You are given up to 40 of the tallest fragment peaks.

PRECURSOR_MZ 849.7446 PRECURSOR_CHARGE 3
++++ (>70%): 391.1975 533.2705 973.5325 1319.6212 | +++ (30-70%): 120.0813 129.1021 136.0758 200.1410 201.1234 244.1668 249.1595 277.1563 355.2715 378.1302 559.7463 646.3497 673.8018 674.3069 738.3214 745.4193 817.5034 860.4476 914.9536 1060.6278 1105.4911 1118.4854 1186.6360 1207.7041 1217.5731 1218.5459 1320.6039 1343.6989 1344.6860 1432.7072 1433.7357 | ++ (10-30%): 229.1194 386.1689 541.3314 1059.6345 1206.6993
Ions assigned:
533.27	y5
973.53	y9
860.45	y8
129.10	y1-18
646.35	y6
738.32	b12^2
674.31	b11^2 iso1
559.75	b9^2
673.80	b11^2
1118.49	b9
745.42	y7
Sequence: VMDQRTEEEVEEVLDVIGNQSK (90%)
Mods: none
Calculated mass: 2546.2170 Da
Precursor mass error: -2.0 ppm
Explained intensity: 29%
Cleavages seen: 8 of 21
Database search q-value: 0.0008
Protein match: FIST C domain-containing protein (Celly_1238, F0RGN7)
Protein positions: 323-344
Residues the ladder does not order: V1-E9, V10-E11, G18-K22

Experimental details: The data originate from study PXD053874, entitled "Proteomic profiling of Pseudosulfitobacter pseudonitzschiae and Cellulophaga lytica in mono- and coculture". Organisms in this study: Cellulophaga lytica and Pseudosulfitobacter pseudonitzschiae. Recorded for this sample: material: cells from agar colonies; medium: RMAR agar (1.2% agar). The enzyme used for digestion was trypsin. Instrument and fragmentation method: Orbitrap Exploris 480, HCD.